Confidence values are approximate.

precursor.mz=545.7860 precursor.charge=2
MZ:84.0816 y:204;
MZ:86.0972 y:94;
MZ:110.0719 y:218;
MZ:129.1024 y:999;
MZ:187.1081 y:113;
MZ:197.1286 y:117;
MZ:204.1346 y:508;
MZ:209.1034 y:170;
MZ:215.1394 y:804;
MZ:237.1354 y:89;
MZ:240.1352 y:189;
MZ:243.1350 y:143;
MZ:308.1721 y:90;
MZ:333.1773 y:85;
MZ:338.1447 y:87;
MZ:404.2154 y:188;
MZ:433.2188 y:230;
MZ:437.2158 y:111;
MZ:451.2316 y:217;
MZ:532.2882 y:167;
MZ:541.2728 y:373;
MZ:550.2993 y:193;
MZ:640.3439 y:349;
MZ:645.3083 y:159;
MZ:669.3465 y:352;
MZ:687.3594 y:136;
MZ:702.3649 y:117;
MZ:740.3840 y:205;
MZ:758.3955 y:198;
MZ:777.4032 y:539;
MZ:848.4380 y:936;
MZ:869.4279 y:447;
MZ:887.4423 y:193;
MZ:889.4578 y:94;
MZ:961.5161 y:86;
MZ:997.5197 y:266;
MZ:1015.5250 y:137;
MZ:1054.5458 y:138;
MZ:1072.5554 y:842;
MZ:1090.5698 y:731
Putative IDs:
1. EIAHVHAEKG | 0.99
Error: +0.7 ppm
Explained intensity: 77%
Cleavages seen: 9 of 9
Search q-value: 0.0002
Source protein: Armadillo-like helical domain-containing protein 4 (ARMH4, Q86TY3)
Location: 36-45
Measured neutral mass: 1089.557 Da
Order not shown by the fragments: none
Fragment annotation:
MZ:84.0816 y:204 ann:imm(K-NH3);
MZ:86.0972 y:94 ann:imm(L/I);
MZ:110.0719 y:218 ann:imm(H);
MZ:129.1024 y:999 ann:n/a;
MZ:187.1081 y:113 ann:y_2-NH3;
MZ:197.1286 y:117 ann:n/a;
MZ:204.1346 y:508 ann:y_2;
MZ:209.1034 y:170 ann:int AH;
MZ:215.1394 y:804 ann:a_2;
MZ:237.1354 y:89 ann:int HV;
MZ:240.1352 y:189 ann:n/a;
MZ:243.1350 y:143 ann:b_2;
MZ:308.1721 y:90 ann:int AHV;
MZ:333.1773 y:85 ann:y_3;
MZ:338.1447 y:87 ann:int HAE;
MZ:404.2154 y:188 ann:y_4;
MZ:433.2188 y:230 ann:b_4-H2O;
MZ:437.2158 y:111 ann:int VHAE;
MZ:451.2316 y:217 ann:b_4;
MZ:532.2882 y:167 ann:b_5-H2O;
MZ:541.2728 y:373 ann:y_5;
MZ:550.2993 y:193 ann:b_5;
MZ:640.3439 y:349 ann:y_6;
MZ:645.3083 y:159 ann:n/a;
MZ:669.3465 y:352 ann:b_6-H2O;
MZ:687.3594 y:136 ann:b_6;
MZ:702.3649 y:117 ann:n/a;
MZ:740.3840 y:205 ann:b_7-H2O;
MZ:758.3955 y:198 ann:b_7;
MZ:777.4032 y:539 ann:y_7;
MZ:848.4380 y:936 ann:y_8;
MZ:869.4279 y:447 ann:b_8-H2O;
MZ:887.4423 y:193 ann:b_8;
MZ:889.4578 y:94 ann:n/a;
MZ:961.5161 y:86 ann:y_9;
MZ:997.5197 y:266 ann:b_9-H2O;
MZ:1015.5250 y:137 ann:b_9;
MZ:1054.5458 y:138 ann:n/a;
MZ:1072.5554 y:842 ann:n/a;
MZ:1090.5698 y:731 ann:precursor

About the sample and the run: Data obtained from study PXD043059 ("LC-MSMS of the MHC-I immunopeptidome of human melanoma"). This sample is of Homo sapiens origin. Recorded for this sample: extract: MHC class I immunoprecipitated peptides. The spectra come from peptides that were not subjected to protease digestion. Instrument: orbitrap.